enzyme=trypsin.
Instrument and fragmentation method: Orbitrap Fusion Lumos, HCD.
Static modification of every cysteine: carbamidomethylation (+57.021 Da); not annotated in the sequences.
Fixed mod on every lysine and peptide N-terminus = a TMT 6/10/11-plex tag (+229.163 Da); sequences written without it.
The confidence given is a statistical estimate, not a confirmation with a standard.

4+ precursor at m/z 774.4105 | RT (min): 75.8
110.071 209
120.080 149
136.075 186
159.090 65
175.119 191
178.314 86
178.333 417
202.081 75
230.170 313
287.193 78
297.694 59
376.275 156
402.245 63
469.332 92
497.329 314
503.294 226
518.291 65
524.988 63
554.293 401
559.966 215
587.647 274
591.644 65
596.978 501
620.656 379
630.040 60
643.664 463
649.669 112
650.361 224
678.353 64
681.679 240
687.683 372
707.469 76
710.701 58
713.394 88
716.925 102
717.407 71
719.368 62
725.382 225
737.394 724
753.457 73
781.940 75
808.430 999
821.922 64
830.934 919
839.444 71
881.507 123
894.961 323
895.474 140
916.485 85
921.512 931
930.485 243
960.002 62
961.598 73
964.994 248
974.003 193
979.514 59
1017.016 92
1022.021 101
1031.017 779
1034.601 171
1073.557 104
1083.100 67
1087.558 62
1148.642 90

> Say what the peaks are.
{"175.119": "y1 +R", "503.294": "y5", "650.361": "y6 +F", "737.394": "y7 +S", "808.430": "y8 +A", "921.512": "y9 +L", "1034.601": "y10 +I", "1148.642": "y11 +N", "287.193": "b1 +G", "497.329": "b3 +PL", "707.469": "b5 +PL", "830.934": "b14²⁺", "554.293": "b14³⁺", "894.961": "b15²⁺ +Q", "596.978": "b15³⁺", "930.485": "b16²⁺ +A", "620.656": "b16³⁺", "974.003": "b17²⁺ +S", "649.669": "b17³⁺", "1031.017": "b18²⁺ +N", "687.683": "b18³⁺", "1087.558": "b19²⁺ +I", "725.382": "b19³⁺", "821.922": "b14-H2O²⁺", "964.994": "b17-H2O²⁺", "1022.021": "b18-H2O²⁺", "469.332": "a3", "202.081": "int(SN)", "110.071": "imm(H)", "120.080": "imm(F)", "230.170": "tag ion"}

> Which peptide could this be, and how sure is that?
* GPLPLSSQHRGDADQASNILASFGLSAR	99%

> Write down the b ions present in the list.
b1, b3, b5, b14, b15, b16, b17, b18 and b19.

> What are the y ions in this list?
y1, y5, y6, y7, y8, y9, y10 and y11.

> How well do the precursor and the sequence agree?
The deviation from the calculated m/z of 774.4112 is -1.0 ppm.

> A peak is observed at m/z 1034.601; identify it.
m/z 1034.601 corresponds to y10, i.e. the last 10 residues (ILASFGLSAR), charge 1+.